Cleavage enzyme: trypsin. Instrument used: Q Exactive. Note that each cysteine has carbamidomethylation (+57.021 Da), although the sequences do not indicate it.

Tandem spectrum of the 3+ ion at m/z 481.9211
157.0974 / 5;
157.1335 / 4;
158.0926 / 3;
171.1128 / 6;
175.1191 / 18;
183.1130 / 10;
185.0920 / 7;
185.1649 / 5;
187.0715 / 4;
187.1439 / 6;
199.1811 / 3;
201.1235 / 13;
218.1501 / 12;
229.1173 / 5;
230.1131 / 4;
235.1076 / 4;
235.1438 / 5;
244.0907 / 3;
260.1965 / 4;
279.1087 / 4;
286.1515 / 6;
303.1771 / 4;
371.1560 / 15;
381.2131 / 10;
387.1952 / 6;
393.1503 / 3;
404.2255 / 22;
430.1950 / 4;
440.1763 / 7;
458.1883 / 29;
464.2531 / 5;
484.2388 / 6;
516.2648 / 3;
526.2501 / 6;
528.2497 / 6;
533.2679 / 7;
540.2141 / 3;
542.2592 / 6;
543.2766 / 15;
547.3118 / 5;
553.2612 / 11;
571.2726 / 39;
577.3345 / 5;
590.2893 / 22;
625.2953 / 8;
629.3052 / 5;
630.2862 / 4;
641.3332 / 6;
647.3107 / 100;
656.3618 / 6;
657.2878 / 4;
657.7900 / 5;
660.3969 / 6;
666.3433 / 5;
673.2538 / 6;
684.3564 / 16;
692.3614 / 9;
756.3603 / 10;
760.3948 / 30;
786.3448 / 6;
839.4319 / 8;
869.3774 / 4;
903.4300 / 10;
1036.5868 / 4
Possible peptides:
1) SPSGEIILGGETQR | 99%
Matched intensity: 66%
Precursor neutral mass: 1442.741 Da
Stretches of unproven order: S1-P2, S3-E5
Annotation:
647.3107: y6
571.2726: b6
760.3948: y7
458.1883: b5
590.2893: y5
404.2255: y3
175.1191: y1
684.3564: b7
371.1560: internal-PSGE
543.2766: a6
553.2612: b6-H2O
185.0920: b2
440.1763: b5-H2O
533.2679: y4
484.2388: internal-PSGEI
286.1515: y2-NH3
656.3618: a7
171.1128: internal-LG
387.1952: y3-NH3
666.3433: b7-H2O
157.0974: a2
629.3052: y6-H2O
187.0715: internal-GE
303.1771: y2
430.1950: a5
630.2862: y6-NH3
230.1131: internal-TQ
158.0926: y1-NH3
244.0907: internal-GGE